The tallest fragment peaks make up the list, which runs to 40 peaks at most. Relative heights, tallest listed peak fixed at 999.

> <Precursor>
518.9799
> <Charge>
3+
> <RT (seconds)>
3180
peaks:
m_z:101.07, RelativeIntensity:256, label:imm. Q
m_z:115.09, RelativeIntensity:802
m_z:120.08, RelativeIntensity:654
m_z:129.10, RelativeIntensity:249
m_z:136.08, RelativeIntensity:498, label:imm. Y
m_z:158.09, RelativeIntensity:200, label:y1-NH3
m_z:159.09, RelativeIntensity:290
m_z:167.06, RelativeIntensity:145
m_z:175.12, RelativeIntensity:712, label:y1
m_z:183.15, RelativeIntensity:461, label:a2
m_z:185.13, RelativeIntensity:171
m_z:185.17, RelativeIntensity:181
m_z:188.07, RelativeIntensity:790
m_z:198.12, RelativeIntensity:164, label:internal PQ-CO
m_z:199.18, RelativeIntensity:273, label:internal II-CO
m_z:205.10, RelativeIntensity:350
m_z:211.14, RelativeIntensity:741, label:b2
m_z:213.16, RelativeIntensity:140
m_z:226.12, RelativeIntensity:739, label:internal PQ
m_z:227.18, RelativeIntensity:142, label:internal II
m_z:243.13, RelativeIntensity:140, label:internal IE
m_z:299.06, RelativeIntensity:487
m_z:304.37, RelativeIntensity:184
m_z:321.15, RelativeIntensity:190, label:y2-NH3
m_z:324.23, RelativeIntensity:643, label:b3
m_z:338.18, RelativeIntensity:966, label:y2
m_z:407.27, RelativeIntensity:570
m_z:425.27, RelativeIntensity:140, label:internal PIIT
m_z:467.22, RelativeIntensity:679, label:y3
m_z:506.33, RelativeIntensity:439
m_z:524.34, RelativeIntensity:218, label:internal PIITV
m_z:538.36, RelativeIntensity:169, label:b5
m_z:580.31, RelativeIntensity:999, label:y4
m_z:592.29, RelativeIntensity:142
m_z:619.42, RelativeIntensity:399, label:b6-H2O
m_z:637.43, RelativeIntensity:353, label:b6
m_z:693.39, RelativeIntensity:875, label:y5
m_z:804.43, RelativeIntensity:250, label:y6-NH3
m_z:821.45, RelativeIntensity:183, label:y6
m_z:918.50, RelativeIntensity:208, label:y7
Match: IPIITVPQLIEYR (prob. 99%)
Modified residues: none | Elemental formula: C74H123N17O19 | Calculated mass: 1553.9181 Da | Explained intensity: 65% | Bond coverage: 10 of 12 | From protein: 3,4-dihydroxy-2-butanone 4-phosphate synthase (PCOR1329_LOCUS33363, A0ABN9SWX6) | Residues: 180-192 | Residues whose order the peaks leave open: I1-P2, I4-T5

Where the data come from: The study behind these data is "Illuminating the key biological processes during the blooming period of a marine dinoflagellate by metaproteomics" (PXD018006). Species sampled: Prorocentrum donghaiense. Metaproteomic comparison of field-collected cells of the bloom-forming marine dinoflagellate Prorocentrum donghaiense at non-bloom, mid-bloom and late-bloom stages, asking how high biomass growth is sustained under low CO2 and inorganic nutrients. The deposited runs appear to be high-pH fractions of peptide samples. Conditions of this sample: material: cells (field phytoplankton); setting: coastal sea, dinoflagellate bloom area; extract: tryptic peptides, high-pH reversed-phase fraction. For digestion, trypsin was used. The instrument was Q Exactive HF, and the fragmentation method was HCD.